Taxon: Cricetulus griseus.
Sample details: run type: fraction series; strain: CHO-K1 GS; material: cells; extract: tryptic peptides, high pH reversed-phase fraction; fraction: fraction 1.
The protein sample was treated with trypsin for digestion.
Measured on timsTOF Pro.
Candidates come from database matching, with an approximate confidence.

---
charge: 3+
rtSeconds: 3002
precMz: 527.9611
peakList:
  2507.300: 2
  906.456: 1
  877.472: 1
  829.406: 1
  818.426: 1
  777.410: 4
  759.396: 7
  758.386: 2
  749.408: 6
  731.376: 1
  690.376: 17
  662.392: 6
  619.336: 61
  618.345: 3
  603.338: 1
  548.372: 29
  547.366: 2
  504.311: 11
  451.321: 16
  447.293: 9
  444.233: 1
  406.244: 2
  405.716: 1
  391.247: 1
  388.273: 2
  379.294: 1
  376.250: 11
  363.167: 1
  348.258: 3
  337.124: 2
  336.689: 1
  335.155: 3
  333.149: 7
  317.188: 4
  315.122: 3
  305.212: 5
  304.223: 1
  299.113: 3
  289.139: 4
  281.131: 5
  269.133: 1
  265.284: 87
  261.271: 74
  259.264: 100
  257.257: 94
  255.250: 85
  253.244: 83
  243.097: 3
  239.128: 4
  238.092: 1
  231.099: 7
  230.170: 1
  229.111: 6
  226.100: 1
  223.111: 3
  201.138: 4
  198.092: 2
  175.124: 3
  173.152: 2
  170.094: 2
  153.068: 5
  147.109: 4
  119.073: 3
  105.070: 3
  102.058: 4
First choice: [TMTpro]-AAGDASQEPK[TMTpro]
Confidence: 0.98
Mods: a TMTpro tag on the N-terminus and a TMTpro tag on K10
Molecular formula: C55[13C]14H114N14[15N]4O23
Calculated monoisotopic mass: 1580.8655 Da
Mass error: -2.6 ppm
Intensity explained: 21%
Cleavages seen: 8 of 9
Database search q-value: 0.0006
Identified fragments: {"348.258": "a1", "376.250": "b1", "447.293": "b2", "451.321": "y1", "504.311": "b3", "548.372": "y2", "619.336": "b4", "690.376": "b5", "749.408": "a6", "759.396": "b6-18", "777.410": "b6"}